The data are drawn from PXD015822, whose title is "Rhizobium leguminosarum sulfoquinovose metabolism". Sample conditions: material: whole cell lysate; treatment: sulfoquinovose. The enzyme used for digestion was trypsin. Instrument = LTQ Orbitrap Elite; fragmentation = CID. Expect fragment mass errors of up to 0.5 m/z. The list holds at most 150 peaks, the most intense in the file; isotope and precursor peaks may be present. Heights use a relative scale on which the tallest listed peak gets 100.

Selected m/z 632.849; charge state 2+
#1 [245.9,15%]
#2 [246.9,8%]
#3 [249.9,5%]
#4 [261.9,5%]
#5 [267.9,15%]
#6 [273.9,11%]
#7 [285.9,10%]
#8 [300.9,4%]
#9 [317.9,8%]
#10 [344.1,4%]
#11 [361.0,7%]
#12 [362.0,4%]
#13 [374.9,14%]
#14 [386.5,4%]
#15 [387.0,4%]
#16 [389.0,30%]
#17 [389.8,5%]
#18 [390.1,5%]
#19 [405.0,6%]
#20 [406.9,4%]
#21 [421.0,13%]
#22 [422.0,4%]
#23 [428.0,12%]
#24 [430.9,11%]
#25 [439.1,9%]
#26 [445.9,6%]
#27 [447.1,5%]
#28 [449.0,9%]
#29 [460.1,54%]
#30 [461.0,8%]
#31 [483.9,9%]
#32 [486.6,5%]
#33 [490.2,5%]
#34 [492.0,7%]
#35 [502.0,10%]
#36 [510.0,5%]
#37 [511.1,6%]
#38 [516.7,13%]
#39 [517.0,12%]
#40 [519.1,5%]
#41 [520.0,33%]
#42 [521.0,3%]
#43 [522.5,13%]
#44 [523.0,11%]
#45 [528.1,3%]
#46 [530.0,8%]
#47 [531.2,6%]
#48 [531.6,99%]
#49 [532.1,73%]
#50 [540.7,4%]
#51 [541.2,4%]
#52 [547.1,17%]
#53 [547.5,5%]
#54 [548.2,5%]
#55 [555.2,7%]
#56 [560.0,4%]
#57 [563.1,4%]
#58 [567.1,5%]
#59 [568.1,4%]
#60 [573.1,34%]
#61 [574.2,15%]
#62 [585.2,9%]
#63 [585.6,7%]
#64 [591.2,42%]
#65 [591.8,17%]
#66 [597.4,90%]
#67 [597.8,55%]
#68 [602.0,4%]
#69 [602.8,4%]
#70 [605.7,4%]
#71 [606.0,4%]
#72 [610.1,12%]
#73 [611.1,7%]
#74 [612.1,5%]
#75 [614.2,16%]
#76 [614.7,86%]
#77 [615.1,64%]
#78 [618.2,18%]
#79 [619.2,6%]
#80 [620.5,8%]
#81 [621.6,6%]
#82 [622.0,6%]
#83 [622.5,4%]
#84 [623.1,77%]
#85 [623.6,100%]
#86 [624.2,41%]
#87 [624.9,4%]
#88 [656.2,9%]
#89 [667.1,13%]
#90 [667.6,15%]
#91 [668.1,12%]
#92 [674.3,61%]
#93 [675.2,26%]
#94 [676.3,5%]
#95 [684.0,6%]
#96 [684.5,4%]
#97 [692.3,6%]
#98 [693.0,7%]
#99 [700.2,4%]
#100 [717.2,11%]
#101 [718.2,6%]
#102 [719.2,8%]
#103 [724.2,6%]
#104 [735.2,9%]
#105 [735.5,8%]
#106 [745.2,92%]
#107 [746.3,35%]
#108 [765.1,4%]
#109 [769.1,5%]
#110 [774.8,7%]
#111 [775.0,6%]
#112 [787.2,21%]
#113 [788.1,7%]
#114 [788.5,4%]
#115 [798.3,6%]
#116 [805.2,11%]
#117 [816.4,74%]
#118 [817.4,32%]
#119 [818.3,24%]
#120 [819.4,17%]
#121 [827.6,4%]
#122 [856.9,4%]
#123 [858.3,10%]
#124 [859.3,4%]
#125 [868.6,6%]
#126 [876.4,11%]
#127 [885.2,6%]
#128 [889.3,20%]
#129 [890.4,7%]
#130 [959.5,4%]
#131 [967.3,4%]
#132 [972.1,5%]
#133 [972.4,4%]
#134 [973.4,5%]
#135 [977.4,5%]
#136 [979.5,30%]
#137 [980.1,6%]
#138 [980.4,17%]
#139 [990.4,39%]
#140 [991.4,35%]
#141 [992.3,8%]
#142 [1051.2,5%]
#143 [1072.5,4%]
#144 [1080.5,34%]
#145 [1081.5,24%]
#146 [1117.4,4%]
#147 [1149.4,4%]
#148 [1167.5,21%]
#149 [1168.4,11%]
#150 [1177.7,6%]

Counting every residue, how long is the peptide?
Number of residues: 12.

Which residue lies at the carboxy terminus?
The residue is arginine (R).

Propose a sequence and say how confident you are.
PSTYAATLATLR [99%]

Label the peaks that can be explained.
mz,ion
267.9,b3-18
285.9,b3
389.0,y3
389.8,y3 isotope
421.0,a4
430.9,b4-18
449.0,b4
460.1,y4
461.0,y4 isotope
502.0,b5-18
520.0,b5
521.0,b5 isotope
573.1,y5
574.2,y5 isotope
591.2,b6
623.6,prec-18^2
674.3,y6
675.2,y6 isotope
692.3,b7
745.2,y7
746.3,y7 isotope
787.2,b8-18
788.1,b8-18 isotope
805.2,b8
816.4,y8
817.4,y8 isotope
858.3,b9-18
859.3,b9-18 isotope
876.4,b9
977.4,b10
979.5,y9
1072.5,b11-18
1080.5,y10
1081.5,y10 isotope
1167.5,y11
1168.4,y11 isotope